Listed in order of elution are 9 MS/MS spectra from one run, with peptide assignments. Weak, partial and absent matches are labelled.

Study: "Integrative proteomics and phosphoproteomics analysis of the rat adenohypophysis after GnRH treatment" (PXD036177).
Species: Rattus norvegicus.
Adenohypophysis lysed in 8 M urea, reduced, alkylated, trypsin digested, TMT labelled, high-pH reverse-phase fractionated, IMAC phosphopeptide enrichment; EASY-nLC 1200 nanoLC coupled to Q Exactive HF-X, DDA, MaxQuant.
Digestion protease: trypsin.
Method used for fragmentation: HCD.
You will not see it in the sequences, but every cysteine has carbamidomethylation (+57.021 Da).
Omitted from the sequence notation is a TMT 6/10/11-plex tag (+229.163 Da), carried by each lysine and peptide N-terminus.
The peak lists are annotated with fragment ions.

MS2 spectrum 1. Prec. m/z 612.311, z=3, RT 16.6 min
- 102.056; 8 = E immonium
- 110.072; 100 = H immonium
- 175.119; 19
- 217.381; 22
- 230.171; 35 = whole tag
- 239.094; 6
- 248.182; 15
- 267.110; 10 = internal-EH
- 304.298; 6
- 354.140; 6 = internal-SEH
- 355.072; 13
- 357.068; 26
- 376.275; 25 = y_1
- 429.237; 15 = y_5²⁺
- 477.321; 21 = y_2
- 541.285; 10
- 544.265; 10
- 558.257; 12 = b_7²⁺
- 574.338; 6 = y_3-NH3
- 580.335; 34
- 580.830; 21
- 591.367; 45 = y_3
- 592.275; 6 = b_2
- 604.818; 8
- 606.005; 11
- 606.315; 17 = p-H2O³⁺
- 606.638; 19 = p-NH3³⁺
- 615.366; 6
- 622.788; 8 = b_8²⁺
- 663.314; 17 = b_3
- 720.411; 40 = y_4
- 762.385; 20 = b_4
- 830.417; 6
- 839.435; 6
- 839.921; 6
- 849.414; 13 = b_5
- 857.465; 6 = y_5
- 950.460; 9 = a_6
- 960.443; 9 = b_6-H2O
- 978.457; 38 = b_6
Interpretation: W(ox)CAVSEHENTK, 90%
Bonds covered: 9 of 10; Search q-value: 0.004; Order not shown by the fragments: W1-C2

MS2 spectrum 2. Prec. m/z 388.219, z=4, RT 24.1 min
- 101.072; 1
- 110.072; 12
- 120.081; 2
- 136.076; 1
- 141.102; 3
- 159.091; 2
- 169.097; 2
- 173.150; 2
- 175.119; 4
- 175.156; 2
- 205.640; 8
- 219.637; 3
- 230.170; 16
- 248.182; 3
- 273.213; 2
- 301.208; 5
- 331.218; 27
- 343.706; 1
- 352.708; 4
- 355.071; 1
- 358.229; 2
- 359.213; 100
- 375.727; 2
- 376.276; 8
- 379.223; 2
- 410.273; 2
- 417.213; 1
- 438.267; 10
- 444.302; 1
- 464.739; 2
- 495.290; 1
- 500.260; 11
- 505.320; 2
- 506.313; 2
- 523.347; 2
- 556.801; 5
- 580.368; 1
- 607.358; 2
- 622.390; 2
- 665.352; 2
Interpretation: not identified

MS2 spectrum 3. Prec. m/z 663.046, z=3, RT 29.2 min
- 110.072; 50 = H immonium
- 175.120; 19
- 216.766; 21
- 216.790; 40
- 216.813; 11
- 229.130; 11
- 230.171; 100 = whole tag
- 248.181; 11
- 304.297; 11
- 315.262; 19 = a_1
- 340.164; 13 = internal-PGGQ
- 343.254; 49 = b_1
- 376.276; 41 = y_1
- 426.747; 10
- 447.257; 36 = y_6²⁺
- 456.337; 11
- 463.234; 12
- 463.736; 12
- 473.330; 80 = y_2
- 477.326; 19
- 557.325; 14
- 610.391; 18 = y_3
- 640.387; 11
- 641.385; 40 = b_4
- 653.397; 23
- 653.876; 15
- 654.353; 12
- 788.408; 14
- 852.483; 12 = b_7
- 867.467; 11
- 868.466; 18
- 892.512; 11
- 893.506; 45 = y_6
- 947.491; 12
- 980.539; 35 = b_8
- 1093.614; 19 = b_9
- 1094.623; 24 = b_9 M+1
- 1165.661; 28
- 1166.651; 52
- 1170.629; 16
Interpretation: LPSNPGGQLPADHPK isolated at M+1, 99%
Bonds covered: 8 of 14; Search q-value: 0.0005; Order not shown by the fragments: P2-N4, P5-G7, P10-D12

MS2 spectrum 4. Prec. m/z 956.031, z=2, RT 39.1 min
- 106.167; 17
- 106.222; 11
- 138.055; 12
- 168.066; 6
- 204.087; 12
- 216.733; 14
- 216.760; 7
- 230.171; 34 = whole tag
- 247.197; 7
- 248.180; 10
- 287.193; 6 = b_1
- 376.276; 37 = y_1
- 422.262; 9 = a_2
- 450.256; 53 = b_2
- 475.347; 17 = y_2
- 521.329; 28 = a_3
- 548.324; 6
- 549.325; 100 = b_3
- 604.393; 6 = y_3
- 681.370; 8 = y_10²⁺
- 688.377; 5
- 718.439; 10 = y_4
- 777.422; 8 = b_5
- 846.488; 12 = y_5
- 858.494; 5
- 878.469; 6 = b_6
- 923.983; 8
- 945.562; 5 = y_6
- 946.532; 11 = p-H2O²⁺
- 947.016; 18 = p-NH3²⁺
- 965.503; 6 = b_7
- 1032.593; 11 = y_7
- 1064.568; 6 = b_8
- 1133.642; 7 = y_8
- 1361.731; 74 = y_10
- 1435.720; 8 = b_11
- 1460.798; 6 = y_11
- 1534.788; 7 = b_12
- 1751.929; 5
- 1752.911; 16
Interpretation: GYVPMTSVQNEVK isolated at M+1, 99%
Bonds covered: 11 of 12; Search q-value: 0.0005; Order not shown by the fragments: P4-M5

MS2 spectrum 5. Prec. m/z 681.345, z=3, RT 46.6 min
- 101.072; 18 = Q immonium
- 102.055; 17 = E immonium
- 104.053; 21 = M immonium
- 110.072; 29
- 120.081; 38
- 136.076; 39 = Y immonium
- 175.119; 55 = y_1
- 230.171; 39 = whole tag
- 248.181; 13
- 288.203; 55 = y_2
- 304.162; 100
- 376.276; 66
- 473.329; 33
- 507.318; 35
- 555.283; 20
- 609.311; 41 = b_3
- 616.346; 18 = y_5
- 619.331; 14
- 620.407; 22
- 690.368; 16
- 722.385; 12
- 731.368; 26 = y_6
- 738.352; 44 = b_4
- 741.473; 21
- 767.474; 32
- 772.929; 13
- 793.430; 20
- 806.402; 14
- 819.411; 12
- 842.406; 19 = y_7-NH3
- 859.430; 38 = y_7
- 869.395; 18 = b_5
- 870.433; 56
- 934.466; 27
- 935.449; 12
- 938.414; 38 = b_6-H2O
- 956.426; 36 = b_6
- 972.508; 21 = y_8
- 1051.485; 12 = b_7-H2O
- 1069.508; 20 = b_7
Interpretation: TYDEMSLIQDNVDLR isolated at M+1, 99%
Bonds covered: 10 of 14; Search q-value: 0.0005; Order not shown by the fragments: T1-D3, N11-D13

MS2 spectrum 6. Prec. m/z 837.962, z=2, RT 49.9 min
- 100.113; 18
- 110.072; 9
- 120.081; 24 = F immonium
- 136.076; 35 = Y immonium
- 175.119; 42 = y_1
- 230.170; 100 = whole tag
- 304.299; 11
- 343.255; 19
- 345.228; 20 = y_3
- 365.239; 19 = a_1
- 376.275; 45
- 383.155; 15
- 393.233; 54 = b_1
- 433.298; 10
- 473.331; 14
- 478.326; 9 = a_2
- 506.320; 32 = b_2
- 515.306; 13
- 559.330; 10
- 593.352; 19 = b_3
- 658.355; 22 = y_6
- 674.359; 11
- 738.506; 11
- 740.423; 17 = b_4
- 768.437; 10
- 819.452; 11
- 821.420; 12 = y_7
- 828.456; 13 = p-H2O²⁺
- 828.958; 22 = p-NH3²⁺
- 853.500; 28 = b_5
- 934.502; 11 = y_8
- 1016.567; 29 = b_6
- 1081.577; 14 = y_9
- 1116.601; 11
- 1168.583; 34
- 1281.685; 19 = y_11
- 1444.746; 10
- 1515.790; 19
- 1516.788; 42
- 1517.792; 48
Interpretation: YLSFLYPSEGLR isolated at M+1, 99%
Bonds covered: 8 of 11; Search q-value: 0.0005; Order not shown by the fragments: P7-E9, G10-L11

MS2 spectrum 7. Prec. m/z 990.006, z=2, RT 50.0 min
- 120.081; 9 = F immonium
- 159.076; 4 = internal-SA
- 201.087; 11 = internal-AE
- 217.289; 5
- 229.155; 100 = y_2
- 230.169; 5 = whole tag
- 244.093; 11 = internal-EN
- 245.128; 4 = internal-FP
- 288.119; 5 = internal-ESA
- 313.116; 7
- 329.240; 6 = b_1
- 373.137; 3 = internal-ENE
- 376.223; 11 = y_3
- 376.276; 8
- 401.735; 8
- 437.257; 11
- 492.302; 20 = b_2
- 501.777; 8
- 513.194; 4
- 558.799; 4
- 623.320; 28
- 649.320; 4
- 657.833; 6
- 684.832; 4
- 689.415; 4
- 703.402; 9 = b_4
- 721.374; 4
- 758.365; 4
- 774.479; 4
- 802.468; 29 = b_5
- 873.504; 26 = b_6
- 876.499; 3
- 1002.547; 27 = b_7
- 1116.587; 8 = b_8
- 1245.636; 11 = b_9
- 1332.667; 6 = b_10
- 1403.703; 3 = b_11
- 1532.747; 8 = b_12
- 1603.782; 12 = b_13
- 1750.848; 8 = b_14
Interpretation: VYPNVAENESAEAFPL, 99%
Bonds covered: 13 of 15; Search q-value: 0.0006; Peptide ends: one end was not made by the enzyme; Order not shown by the fragments: P3-N4, P15-L16

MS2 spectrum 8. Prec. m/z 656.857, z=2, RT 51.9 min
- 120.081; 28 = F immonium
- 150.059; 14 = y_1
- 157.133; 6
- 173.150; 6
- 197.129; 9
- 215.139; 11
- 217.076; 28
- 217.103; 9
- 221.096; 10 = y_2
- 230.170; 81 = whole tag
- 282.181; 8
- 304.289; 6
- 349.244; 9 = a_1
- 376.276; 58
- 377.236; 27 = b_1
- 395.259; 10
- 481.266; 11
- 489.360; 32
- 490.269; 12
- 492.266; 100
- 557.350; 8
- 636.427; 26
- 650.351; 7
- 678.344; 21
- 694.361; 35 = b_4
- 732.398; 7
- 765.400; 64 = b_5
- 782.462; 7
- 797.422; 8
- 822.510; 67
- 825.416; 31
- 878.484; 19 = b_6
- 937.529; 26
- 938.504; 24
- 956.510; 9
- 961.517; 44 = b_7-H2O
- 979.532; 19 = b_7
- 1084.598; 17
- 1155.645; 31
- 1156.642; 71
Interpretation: FTTDAITLAM, 99%
Bonds covered: 7 of 9; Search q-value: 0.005; Peptide ends: one end was not made by the enzyme; Order not shown by the fragments: T2-D4

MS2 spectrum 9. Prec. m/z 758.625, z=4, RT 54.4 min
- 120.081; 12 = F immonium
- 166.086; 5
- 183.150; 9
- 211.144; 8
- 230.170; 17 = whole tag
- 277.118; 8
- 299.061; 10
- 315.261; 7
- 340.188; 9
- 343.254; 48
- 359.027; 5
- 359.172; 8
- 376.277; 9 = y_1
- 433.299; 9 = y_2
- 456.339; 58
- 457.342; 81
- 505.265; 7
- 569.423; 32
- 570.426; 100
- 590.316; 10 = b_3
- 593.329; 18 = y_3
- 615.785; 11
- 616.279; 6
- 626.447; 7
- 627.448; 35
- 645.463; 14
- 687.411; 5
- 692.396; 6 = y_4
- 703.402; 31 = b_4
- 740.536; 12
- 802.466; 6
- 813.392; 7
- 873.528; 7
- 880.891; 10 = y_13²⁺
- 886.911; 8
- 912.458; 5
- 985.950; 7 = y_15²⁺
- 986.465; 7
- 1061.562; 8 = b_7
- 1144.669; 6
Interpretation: SLCIPFNPLCELQPGAMCVCGK, carrying a sodium ion in place of a proton (+21.982 Da) at an undetermined site, 40%